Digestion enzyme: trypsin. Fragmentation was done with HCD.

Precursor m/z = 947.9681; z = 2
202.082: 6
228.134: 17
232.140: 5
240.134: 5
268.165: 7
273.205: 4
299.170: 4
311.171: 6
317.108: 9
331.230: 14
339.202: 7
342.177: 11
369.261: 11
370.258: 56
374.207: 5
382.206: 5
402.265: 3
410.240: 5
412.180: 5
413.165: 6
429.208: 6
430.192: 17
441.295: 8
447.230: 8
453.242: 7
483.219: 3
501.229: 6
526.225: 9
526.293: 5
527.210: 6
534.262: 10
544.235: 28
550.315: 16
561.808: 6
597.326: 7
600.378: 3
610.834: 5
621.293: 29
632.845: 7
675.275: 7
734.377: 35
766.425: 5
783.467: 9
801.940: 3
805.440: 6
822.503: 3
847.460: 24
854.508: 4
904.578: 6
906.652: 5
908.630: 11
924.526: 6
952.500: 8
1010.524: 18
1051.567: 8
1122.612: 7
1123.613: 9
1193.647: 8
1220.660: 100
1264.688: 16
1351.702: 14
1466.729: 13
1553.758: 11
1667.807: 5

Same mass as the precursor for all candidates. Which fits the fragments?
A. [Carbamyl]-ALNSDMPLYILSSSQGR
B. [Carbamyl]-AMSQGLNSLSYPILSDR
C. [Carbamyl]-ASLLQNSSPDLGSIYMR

The answer is A. How many b and y ions does each candidate match? 19 for A, 0 for B and 1 for C.

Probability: 0.99
Marked peaks:
y11 1220.660
y7 734.377
y6 621.293
b5 544.235
y8 847.460
y9 1010.524
int(LNSD) 430.192
b2 228.134
y12 1351.702
y13 1466.729
b3 342.177
y14 1553.758
y5 534.262
int(NSD) 317.108
b5-H2O 526.225
y10 1123.613
y4 447.230
b6 675.275
int(NS) 202.082
b4 429.208
b5-NH3 527.210
b4-NH3 412.180
int(PLY) 374.207
y11(2+) 610.834
y15 1667.807
y2 232.140
int(PLYIL) 600.378